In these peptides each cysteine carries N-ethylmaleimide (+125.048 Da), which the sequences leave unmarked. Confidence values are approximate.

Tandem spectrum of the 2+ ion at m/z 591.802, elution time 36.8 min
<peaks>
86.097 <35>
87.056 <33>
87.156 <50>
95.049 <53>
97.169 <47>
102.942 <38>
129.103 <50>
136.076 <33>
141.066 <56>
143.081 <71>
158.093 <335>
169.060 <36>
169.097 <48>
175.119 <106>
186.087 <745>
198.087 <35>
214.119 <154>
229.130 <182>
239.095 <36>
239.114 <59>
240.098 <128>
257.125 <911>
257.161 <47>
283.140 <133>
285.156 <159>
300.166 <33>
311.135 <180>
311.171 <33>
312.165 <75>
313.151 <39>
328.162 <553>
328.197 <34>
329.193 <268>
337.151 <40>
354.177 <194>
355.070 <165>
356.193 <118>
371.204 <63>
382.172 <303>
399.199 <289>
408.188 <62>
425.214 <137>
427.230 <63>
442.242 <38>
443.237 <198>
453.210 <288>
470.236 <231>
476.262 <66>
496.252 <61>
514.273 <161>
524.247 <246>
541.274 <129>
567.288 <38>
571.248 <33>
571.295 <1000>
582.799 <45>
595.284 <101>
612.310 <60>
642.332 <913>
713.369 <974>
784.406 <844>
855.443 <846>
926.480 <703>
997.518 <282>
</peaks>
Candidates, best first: {"NAAAAAAAGANPGR": 0.99}
Modified residues: none; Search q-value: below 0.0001; Source protein: Zinc finger FYVE domain-containing protein (Sara, Q960V6); Protein's organism: Drosophila melanogaster
Peak labels:
<peaks>
86.097 <35> ?
87.056 <33> a1+
87.156 <50> ?
95.049 <53> ?
97.169 <47> ?
102.942 <38> ?
129.103 <50> ?
136.076 <33> ?
141.066 <56> ?
143.081 <71> AA internal
158.093 <335> a2+
169.060 <36> b2-NH3+
169.097 <48> ?
175.119 <106> y1+
186.087 <745> b2+
198.087 <35> ?
214.119 <154> AAA internal
229.130 <182> a3+
239.095 <36> ?
239.114 <59> b3-H2O+
240.098 <128> b3-NH3+
257.125 <911> b3+
257.161 <47> ?
283.140 <133> ANP internal
285.156 <159> AAAA internal
300.166 <33> a4+
311.135 <180> b4-NH3+
311.171 <33> ?
312.165 <75> y3-NH3+
313.151 <39> ?
328.162 <553> b4+
328.197 <34> ?
329.193 <268> y3+
337.151 <40> ?
354.177 <194> ?
355.070 <165> ?
356.193 <118> ?
371.204 <63> a5+
382.172 <303> b5-NH3+
399.199 <289> b5+
408.188 <62> ?
425.214 <137> ?
427.230 <63> ?
442.242 <38> a6+
443.237 <198> y4+
453.210 <288> b6-NH3+
470.236 <231> b6+
476.262 <66> ?
496.252 <61> ?
514.273 <161> y5+
524.247 <246> b7-NH3+
541.274 <129> b7+
567.288 <38> ?
571.248 <33> ?
571.295 <1000> y6+
582.799 <45> precursor-H2O++
595.284 <101> b8-NH3+
612.310 <60> b8+
642.332 <913> y7+
713.369 <974> y8+
784.406 <844> y9+
855.443 <846> y10+
926.480 <703> y11+
997.518 <282> y12+
</peaks>

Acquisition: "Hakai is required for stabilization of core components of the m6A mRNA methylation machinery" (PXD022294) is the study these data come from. Sample: Drosophila melanogaster. Conditions of this sample: strain: S2R+; material: cells; genotype: control knockdown (lacZ dsRNA). Protein cleavage by trypsin. Setup: Q Exactive Plus, HCD.